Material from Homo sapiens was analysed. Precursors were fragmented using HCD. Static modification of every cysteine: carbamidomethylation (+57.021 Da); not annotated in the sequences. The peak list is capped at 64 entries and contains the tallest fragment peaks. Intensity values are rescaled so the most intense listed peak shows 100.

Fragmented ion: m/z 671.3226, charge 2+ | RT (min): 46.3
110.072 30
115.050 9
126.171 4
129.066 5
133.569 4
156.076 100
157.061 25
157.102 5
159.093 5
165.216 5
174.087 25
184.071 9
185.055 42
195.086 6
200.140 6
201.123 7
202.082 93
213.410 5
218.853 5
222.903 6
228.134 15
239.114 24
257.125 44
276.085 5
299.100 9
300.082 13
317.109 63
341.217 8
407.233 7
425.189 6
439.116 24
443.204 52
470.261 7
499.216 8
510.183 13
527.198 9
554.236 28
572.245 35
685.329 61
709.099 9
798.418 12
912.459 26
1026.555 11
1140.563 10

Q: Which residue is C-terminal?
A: H, histidine.

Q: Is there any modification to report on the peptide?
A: No reportable modification.

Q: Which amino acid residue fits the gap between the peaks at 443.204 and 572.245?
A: The match is glutamate (E): gap 129.041, residue mass 129.043.

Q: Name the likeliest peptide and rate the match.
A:
#1 NSDLNLLEWTH	0.99

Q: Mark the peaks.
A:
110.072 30 immonium H
115.050 9 unknown
126.171 4 unknown
129.066 5 unknown
133.569 4 unknown
156.076 100 y1+
157.061 25 unknown
157.102 5 unknown
159.093 5 immonium W
165.216 5 unknown
174.087 25 a2+
184.071 9 b2-H2O+
185.055 42 b2-NH3+
195.086 6 unknown
200.140 6 internal-LN-CO
201.123 7 unknown
202.082 93 b2+
213.410 5 unknown
218.853 5 unknown
222.903 6 unknown
228.134 15 internal-LN
239.114 24 y2-H2O+
257.125 44 y2+
276.085 5 unknown
299.100 9 b3-H2O+
300.082 13 b3-NH3+
317.109 63 b3+
341.217 8 internal-LNL
407.233 7 unknown
425.189 6 y3-H2O+
439.116 24 unknown
443.204 52 y3+
470.261 7 internal-NLLE
499.216 8 unknown
510.183 13 unknown
527.198 9 unknown
554.236 28 y4-H2O+
572.245 35 y4+
685.329 61 y5+
709.099 9 unknown
798.418 12 y6+
912.459 26 y7+
1026.555 11 unknown
1140.563 10 y9+

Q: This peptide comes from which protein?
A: Sentrin-specific protease 2 (SENP2, Q9HC62), residues 521 to 531.

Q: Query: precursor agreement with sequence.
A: Taking 671.3253 as the calculated m/z, the error equals -4.0 ppm.

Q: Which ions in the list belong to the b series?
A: b2 and b3.

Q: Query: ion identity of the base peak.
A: It is y1+ at m/z 156.076: the last residue (H), charge 1+.